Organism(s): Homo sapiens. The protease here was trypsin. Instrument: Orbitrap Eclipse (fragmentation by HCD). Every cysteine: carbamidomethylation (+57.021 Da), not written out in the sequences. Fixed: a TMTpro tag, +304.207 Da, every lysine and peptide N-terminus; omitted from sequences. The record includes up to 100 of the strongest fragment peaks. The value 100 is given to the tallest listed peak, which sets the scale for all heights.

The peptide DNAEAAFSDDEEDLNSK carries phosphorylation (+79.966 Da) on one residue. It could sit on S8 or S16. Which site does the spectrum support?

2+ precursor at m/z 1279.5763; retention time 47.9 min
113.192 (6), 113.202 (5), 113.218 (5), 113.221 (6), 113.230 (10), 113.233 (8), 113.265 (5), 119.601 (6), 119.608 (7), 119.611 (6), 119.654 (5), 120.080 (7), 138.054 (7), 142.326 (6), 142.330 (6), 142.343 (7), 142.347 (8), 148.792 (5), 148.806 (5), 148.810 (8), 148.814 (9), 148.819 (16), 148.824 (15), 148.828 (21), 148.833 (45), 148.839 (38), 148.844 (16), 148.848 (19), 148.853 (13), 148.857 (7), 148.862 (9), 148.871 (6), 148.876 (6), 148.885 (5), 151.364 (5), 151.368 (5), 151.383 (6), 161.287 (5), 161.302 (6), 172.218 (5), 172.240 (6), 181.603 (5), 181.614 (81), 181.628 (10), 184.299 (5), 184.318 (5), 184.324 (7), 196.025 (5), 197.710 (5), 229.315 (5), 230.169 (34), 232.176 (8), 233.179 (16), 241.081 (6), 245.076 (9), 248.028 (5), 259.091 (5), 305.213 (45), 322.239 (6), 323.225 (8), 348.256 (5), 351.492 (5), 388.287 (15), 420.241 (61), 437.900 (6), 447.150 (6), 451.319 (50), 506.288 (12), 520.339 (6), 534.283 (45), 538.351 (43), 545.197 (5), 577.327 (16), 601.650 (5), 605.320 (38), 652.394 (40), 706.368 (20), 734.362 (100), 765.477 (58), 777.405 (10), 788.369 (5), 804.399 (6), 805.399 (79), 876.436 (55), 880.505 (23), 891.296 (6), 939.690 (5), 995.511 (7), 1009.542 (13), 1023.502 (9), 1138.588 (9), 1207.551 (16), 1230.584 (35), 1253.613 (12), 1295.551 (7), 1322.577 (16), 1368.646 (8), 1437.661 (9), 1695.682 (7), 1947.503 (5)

Position of the modification: S8. Written out: DNAEAAFS(+79.97)DDEEDLNSK. With the modification on S8 there is a fit to y2 at 538.351, y3 at 652.394 and y4 at 765.477; with it on S16 there is not.

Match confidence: near certain
Interpreted peaks: 734.36 b4 | 805.40 b5 | 420.24 b1 | 765.48 y4 | 876.44 b6 | 451.32 y1 | 534.28 b2 | 305.21 whole tag | 538.35 y2 | 652.39 y3 | 605.32 b3 | 1230.58 precursor-H3PO4^2+ | 880.51 y5 | 706.37 a4 | 1322.58 b10-H3PO4 | 577.33 a3 | 1207.55 b9-H3PO4 | 1009.54 y6 | 1253.61 y8 | 506.29 a2 | 777.41 a5 | 1023.50 b7 | 1437.66 y10-H3PO4 | 245.08 DE internal | 1138.59 y7 | 1368.65 y9 | 1695.68 b13-H3PO4 | 995.51 a7 | 120.08 imm. F | 520.34 y2-H2O | 241.08 EE-H2O internal | 788.37 b5-NH3 | 259.09 EE internal